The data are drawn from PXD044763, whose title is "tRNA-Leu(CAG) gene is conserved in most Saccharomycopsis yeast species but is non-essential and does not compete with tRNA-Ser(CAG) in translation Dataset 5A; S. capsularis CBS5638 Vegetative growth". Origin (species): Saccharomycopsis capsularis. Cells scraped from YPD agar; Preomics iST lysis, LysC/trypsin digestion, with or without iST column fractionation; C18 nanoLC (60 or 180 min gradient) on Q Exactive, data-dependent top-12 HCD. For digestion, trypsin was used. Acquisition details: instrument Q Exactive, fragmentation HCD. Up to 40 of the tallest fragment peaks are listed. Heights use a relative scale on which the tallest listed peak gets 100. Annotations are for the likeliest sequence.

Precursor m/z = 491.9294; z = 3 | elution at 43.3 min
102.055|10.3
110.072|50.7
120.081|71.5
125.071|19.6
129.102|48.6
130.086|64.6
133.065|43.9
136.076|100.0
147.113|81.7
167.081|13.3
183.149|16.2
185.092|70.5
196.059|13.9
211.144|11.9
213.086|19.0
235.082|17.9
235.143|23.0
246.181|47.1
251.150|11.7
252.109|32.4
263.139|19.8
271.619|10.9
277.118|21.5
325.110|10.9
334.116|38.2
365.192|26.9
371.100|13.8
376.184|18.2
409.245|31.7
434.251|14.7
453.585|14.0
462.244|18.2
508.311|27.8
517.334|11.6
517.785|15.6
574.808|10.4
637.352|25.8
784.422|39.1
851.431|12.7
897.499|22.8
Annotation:
102.055 → immonium E
110.072 → immonium H
120.081 → immonium F
129.102 → y1-H2O
130.086 → y1-NH3
136.076 → immonium Y
147.113 → y1
183.149 → internal-PI-CO
185.092 → a2
211.144 → internal-PI
213.086 → b2
235.143 → internal-VY-CO
246.181 → y2
251.150 → internal-HL
252.109 → internal-NH
263.139 → internal-VY
277.118 → internal-FE
365.192 → internal-INH
376.184 → internal-FEV
409.245 → y3
453.585 → y11^3
462.244 → internal-PINH
508.311 → y4
517.785 → y8^2
574.808 → y9^2
637.352 → y5
784.422 → y6
897.499 → y7
Ranked matches: {"DPINHLFEVYVK": "confident"}
Modified residues: none
Formula: C70H104N16O19
Monoisotopic mass: 1472.7664 Da
Precursor mass error: +0.0 ppm
Intensity explained: 81%
Backbone bonds with an ion: 11 of 11
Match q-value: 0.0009
Peptide ends: one end was not made by the enzyme
Order not fixed by the main ion series: none